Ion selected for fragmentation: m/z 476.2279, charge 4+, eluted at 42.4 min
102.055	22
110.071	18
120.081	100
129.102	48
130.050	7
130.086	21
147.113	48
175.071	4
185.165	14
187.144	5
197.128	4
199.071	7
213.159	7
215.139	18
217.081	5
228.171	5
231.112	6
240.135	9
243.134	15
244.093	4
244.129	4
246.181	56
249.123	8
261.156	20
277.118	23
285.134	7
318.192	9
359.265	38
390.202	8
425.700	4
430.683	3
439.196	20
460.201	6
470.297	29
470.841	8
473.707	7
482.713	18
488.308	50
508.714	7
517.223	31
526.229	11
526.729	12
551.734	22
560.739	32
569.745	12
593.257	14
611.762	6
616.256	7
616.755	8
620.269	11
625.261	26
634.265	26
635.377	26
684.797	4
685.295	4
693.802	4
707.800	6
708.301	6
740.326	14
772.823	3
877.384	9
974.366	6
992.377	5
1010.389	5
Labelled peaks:
147.113 → y_1
246.181 → y_2
359.265 → y_3
488.308 → y_4
635.377 → y_5
318.192 → y_5++
593.257 → b_5
740.326 → b_6
877.384 → b_7
439.196 → b_7++
482.713 → b_8++
526.229 → b_9++
569.745 → b_10++
634.265 → b_11++
707.800 → b_12++
129.102 → y_1-H2O
130.086 → y_1-NH3
228.171 → y_2-H2O
470.297 → y_4-H2O
240.135 → b_2-H2O
430.683 → b_7-NH3++
473.707 → b_8-H2O++
517.223 → b_9-H2O++
560.739 → b_10-H2O++
625.261 → b_11-H2O++
175.071 → SS internal
185.165 → IV-CO internal
199.071 → SE-H2O internal
213.159 → IV internal
215.139 → EI-CO internal
217.081 → SE internal
243.134 → EI internal
249.123 → EF-CO internal
277.118 → EF internal
285.134 → FH internal
390.202 → FEI internal
102.055 → imm(E)
110.071 → imm(H)
120.081 → imm(F)
526.729 → b_9++ isotope
708.301 → b_12++ isotope
Top candidate: KEGYDFHSSSEFEIVK
Chance of being right: 99%
Also possible: n/a
Modified residues: none | Error: -1.0 ppm | Intensity explained: 84% | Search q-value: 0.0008 | Protein match: Alpha-centractin (ACTR1A, P61163) | Protein positions: 200-215 | Measured neutral mass: 1900.882 Da | Order not shown by the fragments: K1-D5

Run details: Origin (species): Homo sapiens. Sample details: run type: fraction series; material: purified dynactin complex from brain; treatment: BS3 crosslinking; dose: 1.5 mM BS3; time: 2 hours crosslinking at 4 °C; extract: strong cation exchange crosslink enrichment; fraction: SCX fractions 24-27. Proteins were cut into peptides with trypsin. Acquisition instrument: Orbitrap Fusion Lumos.